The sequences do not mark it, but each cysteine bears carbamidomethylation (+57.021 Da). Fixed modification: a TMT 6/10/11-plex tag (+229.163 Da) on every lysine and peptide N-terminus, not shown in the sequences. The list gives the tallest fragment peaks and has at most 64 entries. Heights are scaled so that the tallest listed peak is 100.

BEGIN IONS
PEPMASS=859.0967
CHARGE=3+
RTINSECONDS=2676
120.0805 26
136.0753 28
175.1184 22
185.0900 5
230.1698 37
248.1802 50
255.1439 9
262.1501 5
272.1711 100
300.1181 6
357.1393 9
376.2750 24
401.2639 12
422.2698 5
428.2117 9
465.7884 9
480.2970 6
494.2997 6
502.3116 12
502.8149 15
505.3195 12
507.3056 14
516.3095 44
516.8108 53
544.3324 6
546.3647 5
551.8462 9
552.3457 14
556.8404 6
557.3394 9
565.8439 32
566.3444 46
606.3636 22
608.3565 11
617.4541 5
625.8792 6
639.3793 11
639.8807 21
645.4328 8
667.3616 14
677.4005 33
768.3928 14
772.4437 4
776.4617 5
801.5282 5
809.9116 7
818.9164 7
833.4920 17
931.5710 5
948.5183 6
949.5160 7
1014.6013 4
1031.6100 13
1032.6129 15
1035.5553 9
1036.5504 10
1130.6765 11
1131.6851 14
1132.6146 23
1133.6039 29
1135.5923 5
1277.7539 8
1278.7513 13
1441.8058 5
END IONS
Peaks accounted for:
- 120.0805: immonium F
- 136.0753: immonium Y
- 175.1184: y1
- 230.1698: intact tag
- 255.1439: y2-NH3
- 272.1711: y2
- 401.2639: b3^2
- 480.2970: b5^2
- 667.3616: b8^2
- 768.3928: b10^2
- 801.5282: b3
- 809.9116: b11-H2O^2
- 818.9164: b11^2
First choice: VKDASMQDSDTFEIYDPR (high, 90%)
Calculated monoisotopic mass: 2574.2678 Da
Intensity explained: 28%
Backbone bonds with an ion: 7 of 17
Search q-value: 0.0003
Protein match: Spliceosome-associated protein CWC27 homolog (CWC27, Q6UX04)
Position in protein: 433-450
Precursor neutral mass: 2574.268 Da
Order taken from the database: V1-D3, A4-S5, M6-D8, S9-D10, F12-D16

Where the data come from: Species: Homo sapiens. The sample: strain: SaOS-2; material: osteosarcoma cells; tmt mix: MST4 overexpression and empty vector control, three replicates each. The peptides result from digestion with trypsin. MS instrument: Orbitrap Fusion | fragmentation: HCD.